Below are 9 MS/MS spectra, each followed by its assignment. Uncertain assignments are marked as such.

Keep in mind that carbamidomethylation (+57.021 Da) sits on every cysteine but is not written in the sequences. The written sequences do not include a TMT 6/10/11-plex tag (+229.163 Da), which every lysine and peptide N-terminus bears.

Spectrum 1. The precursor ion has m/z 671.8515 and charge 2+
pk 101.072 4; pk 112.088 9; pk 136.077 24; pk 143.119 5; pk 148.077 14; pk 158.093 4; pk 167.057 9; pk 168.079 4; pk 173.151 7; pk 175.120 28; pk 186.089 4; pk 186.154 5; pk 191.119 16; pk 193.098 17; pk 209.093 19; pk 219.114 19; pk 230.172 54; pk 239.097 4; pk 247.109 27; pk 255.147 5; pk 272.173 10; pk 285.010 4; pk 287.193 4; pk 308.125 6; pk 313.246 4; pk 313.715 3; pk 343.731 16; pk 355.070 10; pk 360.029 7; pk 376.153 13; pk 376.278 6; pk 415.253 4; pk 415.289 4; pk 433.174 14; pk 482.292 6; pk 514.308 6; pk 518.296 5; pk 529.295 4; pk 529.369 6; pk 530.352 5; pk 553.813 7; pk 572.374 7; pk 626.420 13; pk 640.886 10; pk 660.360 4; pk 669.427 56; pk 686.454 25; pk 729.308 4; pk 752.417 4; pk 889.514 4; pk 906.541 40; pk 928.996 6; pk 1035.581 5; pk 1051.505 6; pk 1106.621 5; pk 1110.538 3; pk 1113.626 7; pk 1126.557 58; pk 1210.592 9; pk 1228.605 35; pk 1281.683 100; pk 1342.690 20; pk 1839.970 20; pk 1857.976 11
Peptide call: unknown

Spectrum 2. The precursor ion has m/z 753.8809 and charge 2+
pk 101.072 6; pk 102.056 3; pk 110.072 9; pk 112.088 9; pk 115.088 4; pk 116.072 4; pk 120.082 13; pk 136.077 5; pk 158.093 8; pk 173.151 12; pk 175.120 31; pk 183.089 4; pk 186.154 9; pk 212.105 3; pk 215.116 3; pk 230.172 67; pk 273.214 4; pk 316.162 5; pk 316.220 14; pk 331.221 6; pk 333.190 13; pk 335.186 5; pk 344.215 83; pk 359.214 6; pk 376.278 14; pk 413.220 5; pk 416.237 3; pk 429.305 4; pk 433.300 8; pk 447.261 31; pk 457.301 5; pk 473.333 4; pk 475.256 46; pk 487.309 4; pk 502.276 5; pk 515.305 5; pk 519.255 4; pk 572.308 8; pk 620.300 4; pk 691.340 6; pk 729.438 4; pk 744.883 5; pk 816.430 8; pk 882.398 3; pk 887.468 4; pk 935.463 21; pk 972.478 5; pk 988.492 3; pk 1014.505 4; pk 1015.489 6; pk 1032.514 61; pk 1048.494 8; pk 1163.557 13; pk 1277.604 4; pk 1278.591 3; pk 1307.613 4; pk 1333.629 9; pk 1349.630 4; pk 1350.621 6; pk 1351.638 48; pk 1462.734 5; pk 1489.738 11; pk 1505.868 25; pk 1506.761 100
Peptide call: none found

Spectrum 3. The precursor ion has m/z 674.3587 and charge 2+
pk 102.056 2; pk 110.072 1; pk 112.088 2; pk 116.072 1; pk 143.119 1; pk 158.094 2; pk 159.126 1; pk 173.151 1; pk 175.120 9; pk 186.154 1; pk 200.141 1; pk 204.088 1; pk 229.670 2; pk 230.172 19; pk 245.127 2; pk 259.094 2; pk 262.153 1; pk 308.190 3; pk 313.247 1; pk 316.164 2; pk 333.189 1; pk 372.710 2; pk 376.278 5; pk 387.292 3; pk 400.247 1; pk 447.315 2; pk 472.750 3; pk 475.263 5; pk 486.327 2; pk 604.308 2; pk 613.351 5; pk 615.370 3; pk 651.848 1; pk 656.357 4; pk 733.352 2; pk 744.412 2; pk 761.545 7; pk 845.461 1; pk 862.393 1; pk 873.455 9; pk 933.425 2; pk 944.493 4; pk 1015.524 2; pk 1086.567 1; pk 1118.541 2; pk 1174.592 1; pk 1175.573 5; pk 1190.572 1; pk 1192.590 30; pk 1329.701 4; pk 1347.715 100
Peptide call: none found

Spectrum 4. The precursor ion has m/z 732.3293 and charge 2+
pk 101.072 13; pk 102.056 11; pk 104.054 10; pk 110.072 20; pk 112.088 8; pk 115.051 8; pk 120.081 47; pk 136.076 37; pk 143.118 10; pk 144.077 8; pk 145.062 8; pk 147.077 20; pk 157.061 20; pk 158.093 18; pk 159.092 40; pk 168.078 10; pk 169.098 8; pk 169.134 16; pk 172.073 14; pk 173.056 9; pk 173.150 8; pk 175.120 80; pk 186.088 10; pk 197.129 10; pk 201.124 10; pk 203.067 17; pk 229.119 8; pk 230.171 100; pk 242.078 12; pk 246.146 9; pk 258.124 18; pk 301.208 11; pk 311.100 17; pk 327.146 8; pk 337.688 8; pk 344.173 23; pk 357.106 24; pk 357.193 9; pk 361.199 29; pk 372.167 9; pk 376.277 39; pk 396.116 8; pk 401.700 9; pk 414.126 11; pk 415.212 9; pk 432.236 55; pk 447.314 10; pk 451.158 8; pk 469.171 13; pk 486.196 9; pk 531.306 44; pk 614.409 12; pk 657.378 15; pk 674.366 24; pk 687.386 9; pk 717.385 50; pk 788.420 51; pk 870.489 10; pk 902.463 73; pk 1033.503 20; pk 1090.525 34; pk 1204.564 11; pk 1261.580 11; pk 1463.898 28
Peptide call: not identified

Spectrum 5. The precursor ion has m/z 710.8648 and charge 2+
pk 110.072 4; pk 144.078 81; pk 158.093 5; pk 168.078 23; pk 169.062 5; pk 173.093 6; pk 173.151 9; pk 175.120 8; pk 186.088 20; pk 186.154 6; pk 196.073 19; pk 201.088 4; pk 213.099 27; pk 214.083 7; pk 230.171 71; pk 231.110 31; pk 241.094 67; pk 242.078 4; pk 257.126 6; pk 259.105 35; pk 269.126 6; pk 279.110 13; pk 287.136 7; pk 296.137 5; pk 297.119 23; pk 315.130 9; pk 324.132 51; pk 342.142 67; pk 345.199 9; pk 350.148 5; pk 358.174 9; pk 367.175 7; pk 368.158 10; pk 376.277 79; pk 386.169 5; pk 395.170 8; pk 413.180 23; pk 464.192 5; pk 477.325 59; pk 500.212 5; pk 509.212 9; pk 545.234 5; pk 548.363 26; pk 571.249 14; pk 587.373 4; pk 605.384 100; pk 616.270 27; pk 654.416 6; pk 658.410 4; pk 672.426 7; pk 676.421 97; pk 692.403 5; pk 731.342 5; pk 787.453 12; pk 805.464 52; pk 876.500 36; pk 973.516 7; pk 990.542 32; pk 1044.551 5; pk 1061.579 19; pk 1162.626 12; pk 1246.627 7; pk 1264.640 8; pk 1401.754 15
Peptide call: no confident match

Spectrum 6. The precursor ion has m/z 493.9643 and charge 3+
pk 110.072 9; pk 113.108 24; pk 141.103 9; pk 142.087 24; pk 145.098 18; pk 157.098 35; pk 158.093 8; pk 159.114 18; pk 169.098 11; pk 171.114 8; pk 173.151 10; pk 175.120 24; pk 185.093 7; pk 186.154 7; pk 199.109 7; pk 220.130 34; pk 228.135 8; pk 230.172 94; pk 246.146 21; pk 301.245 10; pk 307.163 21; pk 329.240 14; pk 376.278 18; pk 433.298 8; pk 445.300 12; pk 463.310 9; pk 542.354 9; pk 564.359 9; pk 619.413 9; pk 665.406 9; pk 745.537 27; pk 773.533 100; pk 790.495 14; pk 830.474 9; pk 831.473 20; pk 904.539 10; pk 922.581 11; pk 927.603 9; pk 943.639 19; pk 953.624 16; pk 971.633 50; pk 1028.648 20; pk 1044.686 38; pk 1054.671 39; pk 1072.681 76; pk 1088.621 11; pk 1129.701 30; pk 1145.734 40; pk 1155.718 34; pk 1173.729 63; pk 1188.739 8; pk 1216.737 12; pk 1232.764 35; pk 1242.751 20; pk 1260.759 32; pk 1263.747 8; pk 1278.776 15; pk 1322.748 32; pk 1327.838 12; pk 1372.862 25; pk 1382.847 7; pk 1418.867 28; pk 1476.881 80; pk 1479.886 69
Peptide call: unknown

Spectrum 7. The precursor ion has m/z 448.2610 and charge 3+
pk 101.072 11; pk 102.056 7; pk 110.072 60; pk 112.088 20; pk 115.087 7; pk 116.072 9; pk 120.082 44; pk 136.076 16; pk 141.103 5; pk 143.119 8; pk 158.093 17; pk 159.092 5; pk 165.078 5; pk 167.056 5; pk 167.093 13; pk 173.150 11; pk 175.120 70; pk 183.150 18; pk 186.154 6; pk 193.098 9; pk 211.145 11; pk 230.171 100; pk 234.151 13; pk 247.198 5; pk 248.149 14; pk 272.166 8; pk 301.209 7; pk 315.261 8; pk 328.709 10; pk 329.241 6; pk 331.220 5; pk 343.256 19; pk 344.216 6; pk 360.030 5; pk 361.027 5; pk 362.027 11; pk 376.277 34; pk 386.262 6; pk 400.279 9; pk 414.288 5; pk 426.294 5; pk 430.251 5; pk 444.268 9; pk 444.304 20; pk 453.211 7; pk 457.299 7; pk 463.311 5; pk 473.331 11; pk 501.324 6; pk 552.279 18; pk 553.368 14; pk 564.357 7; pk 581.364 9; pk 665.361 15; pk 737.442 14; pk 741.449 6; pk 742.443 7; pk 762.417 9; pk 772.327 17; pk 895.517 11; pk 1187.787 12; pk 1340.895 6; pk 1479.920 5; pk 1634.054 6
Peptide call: LTHPLVYDR
Match confidence: 98%
PTMs: only the fixed ones; Molecular formula: C59[13C]4H100N15[15N]O16; Bonds covered: 7 of 8; Protein's organism: Cupriavidus necator
Matched peaks:
pk 101.072 11 "unassigned"; pk 102.056 7 "unassigned"; pk 110.072 60 "imm H"; pk 112.088 20 "imm R-NH3"; pk 115.087 7 "unassigned"; pk 116.072 9 "unassigned"; pk 120.082 44 "unassigned"; pk 136.076 16 "imm Y"; pk 141.103 5 "unassigned"; pk 143.119 8 "unassigned"; pk 158.093 17 "y1-NH3"; pk 159.092 5 "unassigned"; pk 165.078 5 "unassigned"; pk 167.056 5 "unassigned"; pk 167.093 13 "unassigned"; pk 173.150 11 "unassigned"; pk 175.120 70 "y1"; pk 183.150 18 "unassigned"; pk 186.154 6 "unassigned"; pk 193.098 9 "unassigned"; pk 211.145 11 "unassigned"; pk 230.171 100 "cleaved tag"; pk 234.151 13 "unassigned"; pk 247.198 5 "unassigned"; pk 248.149 14 "unassigned"; pk 272.166 8 "unassigned"; pk 301.209 7 "unassigned"; pk 315.261 8 "a1"; pk 328.709 10 "unassigned"; pk 329.241 6 "unassigned"; pk 331.220 5 "unassigned"; pk 343.256 19 "b1"; pk 344.216 6 "unassigned"; pk 360.030 5 "unassigned"; pk 361.027 5 "unassigned"; pk 362.027 11 "unassigned"; pk 376.277 34 "unassigned"; pk 386.262 6 "unassigned"; pk 400.279 9 "unassigned"; pk 414.288 5 "unassigned"; pk 426.294 5 "b2-H2O"; pk 430.251 5 "unassigned"; pk 444.268 9 "unassigned"; pk 444.304 20 "b2"; pk 453.211 7 "y3"; pk 457.299 7 "unassigned"; pk 463.311 5 "unassigned"; pk 473.331 11 "unassigned"; pk 501.324 6 "unassigned"; pk 552.279 18 "y4"; pk 553.368 14 "a3"; pk 564.357 7 "unassigned"; pk 581.364 9 "b3"; pk 665.361 15 "y5"; pk 737.442 14 "unassigned"; pk 741.449 6 "unassigned"; pk 742.443 7 "unassigned"; pk 762.417 9 "y6"; pk 772.327 17 "unassigned"; pk 895.517 11 "unassigned"; pk 1187.787 12 "unassigned"; pk 1340.895 6 "unassigned"; pk 1479.920 5 "unassigned"; pk 1634.054 6 "unassigned"

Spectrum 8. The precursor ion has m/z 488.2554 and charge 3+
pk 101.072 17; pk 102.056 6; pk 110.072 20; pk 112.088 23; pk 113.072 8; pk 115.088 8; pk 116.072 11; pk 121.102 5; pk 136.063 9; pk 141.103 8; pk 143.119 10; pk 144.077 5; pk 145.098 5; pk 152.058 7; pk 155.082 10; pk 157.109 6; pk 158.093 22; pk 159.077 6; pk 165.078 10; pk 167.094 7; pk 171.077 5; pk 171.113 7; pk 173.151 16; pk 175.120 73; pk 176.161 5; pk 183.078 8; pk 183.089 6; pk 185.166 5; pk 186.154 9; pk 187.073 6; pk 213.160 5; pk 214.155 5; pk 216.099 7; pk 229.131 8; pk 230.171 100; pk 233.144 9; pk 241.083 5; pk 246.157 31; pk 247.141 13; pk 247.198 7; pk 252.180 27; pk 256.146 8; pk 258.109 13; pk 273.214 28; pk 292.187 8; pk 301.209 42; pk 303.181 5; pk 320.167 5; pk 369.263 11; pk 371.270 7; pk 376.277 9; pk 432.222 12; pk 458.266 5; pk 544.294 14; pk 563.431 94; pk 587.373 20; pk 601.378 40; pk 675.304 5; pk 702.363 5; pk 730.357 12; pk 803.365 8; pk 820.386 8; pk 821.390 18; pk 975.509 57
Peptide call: unassigned

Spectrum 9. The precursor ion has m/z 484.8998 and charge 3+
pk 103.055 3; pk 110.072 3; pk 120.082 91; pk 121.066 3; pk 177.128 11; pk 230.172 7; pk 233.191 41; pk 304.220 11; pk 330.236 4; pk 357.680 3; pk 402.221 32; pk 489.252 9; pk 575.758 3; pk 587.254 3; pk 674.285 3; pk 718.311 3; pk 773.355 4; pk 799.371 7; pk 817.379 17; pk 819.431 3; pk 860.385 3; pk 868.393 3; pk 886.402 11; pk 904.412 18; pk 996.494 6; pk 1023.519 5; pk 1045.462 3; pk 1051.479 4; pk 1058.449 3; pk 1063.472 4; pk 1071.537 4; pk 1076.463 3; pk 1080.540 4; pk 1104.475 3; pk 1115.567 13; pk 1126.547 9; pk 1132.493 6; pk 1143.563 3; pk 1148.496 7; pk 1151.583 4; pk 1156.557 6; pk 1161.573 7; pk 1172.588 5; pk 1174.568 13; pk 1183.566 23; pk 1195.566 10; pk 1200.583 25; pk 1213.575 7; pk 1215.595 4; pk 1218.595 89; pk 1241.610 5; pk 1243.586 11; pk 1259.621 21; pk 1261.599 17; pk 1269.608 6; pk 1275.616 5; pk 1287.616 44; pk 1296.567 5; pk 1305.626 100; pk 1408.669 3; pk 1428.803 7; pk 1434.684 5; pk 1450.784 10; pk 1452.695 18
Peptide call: none found

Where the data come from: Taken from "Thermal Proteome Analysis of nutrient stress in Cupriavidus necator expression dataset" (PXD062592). Derived from Cupriavidus necator H16. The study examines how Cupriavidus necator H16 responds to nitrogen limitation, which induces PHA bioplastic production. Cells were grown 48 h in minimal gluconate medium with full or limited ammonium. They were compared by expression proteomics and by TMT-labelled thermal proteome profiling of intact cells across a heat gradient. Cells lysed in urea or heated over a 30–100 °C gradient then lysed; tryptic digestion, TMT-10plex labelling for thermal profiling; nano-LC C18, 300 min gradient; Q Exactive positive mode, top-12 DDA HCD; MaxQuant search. Enzymatic digestion was performed using trypsin. Note that the instrument was Q Exactive. Fragment peaks have been charge-reduced to 1+ wherever their charge could be determined.